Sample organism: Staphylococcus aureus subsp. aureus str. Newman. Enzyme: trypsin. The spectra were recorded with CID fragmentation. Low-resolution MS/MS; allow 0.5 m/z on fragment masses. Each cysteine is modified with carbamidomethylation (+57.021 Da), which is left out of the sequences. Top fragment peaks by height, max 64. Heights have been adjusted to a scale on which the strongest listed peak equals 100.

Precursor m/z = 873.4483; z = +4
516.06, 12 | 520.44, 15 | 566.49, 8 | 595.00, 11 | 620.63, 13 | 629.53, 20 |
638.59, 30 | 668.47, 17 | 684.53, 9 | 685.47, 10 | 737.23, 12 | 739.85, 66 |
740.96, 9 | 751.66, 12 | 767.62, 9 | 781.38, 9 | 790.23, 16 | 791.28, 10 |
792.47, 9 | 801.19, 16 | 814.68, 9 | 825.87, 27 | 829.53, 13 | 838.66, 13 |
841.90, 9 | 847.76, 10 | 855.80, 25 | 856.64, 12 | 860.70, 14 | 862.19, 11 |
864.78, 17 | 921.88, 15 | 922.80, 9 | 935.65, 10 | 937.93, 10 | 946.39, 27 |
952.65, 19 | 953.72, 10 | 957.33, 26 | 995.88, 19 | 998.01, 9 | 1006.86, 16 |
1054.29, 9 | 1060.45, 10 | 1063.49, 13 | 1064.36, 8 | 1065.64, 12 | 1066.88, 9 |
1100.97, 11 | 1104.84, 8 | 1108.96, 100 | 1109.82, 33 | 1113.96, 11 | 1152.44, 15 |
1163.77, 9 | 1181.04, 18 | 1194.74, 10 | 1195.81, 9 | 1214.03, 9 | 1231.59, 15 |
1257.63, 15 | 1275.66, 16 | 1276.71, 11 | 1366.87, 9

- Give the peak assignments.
  m/z 668.47: y5
m/z 767.62: y6
m/z 838.66: y7
m/z 952.65: y8
m/z 1065.64: y9
m/z 1194.74: y10
m/z 1366.87: y12
m/z 790.23: y14²⁺
m/z 825.87: y15²⁺
m/z 946.39: y17²⁺
m/z 995.88: y18²⁺
m/z 1060.45: y19²⁺
m/z 1108.96: y20²⁺
m/z 739.85: y20³⁺
m/z 1152.44: y21²⁺
m/z 1181.04: y22²⁺
m/z 1231.59: y23²⁺
m/z 685.47: b5
m/z 516.06: b8²⁺
m/z 566.49: b9²⁺
m/z 595.00: b10²⁺
m/z 1275.66: b11
m/z 751.66: b13²⁺
m/z 801.19: b14²⁺
m/z 921.88: b16²⁺
m/z 957.33: b17²⁺
m/z 1006.86: b18²⁺
m/z 1113.96: b20²⁺
m/z 1214.03: b22²⁺
m/z 1257.63: b11-H2O
m/z 638.59: b11²⁺ or b17³⁺
m/z 953.72: y8 isotope
m/z 1195.81: y10 isotope
m/z 1276.71: b11 isotope

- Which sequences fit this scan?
    EYRVHETDTGSPEVQIAVLTAEINAVNEHLR, 0.99

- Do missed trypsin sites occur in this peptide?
  Cleavage was missed after R3, for a total of 1.

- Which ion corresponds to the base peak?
  The ion y20²⁺ gives the peak at m/z 1108.96; it corresponds to the last 20 residues (PEVQIAVLTAEINAVNEHLR), charge 2+.